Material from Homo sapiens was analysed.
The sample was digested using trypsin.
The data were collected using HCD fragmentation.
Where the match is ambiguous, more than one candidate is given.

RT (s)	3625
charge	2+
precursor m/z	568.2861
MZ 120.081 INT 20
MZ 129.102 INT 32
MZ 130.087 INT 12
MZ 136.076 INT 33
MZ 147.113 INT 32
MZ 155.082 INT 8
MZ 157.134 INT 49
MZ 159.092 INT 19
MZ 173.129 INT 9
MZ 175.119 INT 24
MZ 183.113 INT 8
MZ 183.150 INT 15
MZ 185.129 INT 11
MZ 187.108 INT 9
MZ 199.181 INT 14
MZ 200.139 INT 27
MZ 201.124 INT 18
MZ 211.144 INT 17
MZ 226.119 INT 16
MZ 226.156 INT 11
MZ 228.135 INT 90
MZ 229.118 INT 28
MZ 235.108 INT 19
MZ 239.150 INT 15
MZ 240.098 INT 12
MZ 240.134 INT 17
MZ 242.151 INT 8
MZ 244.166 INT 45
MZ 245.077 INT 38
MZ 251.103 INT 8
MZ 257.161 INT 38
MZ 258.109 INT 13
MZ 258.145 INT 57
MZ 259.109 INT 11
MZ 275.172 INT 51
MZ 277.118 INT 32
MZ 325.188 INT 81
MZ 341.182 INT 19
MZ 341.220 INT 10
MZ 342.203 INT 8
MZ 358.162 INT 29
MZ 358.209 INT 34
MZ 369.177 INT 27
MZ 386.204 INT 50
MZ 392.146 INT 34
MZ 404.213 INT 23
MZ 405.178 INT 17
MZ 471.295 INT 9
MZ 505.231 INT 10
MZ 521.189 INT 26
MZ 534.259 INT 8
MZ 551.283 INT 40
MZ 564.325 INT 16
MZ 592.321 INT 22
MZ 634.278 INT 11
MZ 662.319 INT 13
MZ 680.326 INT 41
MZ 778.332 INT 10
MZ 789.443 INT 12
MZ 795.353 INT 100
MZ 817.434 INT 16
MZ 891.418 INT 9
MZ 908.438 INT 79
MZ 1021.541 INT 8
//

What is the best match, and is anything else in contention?
[Carbamyl]-AIIDEFEQK
Confidence: 0.99
Other contenders: nothing close

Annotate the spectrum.
m/z 120.081: imm F
m/z 129.102: y(1)-H2O
m/z 130.087: y(1)-NH3
m/z 147.113: y(1)
m/z 200.139: a(2)
m/z 201.124: ID-CO internal
m/z 228.135: b(2)
m/z 229.118: ID internal
m/z 240.098: EQ-H2O internal
m/z 245.077: DE internal
m/z 257.161: y(2)-H2O
m/z 258.109: EQ internal
m/z 258.145: y(2)-NH3
m/z 259.109: EF-H2O internal
m/z 275.172: y(2)
m/z 277.118: EF internal
m/z 341.220: b(3)
m/z 342.203: IID internal
m/z 358.162: IDE internal
m/z 386.204: y(3)-H2O
m/z 392.146: DEF internal
m/z 404.213: y(3)
m/z 405.178: FEQ internal
m/z 505.231: IDEF internal
m/z 521.189: DEFE internal
m/z 534.259: y(4)-NH3
m/z 551.283: y(4)
m/z 662.319: y(5)-H2O
m/z 680.326: y(5)
m/z 778.332: y(6)-NH3
m/z 795.353: y(6)
m/z 891.418: y(7)-NH3
m/z 908.438: y(7)

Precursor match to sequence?
The theoretical m/z is 568.2851, which gives an error of +1.7 ppm.

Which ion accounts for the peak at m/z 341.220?
The ion observed at m/z 341.220 is b(3). It represents the first 3 residues (AII), charge 1+.

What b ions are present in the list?
b2 and b3.

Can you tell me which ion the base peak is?
Ion y(6) is the peak at m/z 795.353: the last 6 residues (DEFEQK), charge 1+.